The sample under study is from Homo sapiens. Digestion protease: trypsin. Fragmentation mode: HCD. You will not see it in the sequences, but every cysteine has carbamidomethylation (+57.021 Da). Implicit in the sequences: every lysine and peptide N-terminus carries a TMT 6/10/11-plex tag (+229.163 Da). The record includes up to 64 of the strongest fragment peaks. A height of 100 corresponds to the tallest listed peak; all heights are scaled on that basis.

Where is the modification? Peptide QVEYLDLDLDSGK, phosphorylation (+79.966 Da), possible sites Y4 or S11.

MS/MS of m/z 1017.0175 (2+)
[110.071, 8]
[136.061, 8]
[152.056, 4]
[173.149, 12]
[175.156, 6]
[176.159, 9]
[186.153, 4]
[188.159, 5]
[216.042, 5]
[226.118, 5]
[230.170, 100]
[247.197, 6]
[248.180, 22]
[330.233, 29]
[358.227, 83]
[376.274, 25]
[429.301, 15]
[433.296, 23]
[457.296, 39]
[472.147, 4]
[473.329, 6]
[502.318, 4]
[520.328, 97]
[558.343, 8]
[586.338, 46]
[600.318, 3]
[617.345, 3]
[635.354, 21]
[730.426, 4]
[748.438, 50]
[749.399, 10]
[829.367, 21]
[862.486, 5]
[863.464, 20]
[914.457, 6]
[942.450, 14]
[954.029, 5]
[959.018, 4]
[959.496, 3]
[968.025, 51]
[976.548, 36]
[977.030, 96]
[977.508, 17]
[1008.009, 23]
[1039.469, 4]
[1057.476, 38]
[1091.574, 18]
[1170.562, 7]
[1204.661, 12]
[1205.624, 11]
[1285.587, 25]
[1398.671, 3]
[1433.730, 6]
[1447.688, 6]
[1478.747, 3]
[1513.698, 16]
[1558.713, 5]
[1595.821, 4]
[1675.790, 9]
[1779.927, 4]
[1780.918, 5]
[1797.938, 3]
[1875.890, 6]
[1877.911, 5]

The modification must be on Y4, not on S11, to fit y3+ at 520.328, y5+ at 748.438 and b6+ at 1057.476. Modification site Y4, peptide QVEY(ph)LDLDLDSGK.

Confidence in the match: 99%
Labelled peaks:
imm. Y(ph) 216.04
whole tag 230.17
a1+ 330.23
b1+ 358.23
y1+ 376.27
a2+ 429.30
y2+ 433.30
b2+ 457.30
int(VEY(ph)) 472.15
y3-H2O+ 502.32
y3+ 520.33
a3+ 558.34
b3+ 586.34
y4-H2O+ 617.35
y4+ 635.35
y5-H2O+ 730.43
y5+ 748.44
b4+ 829.37
y6+ 863.46
a5+ 914.46
b5+ 942.45
precursor-H3PO4++ 968.03
y7+ 976.55
precursor-H2O++ 1008.01
b6-H2O+ 1039.47
b6+ 1057.48
y8+ 1091.57
b7+ 1170.56
y9+ 1204.66
b8+ 1285.59
b9+ 1398.67
y10+ 1447.69
b10+ 1513.70
y11-H2O+ 1558.71
y12+ 1675.79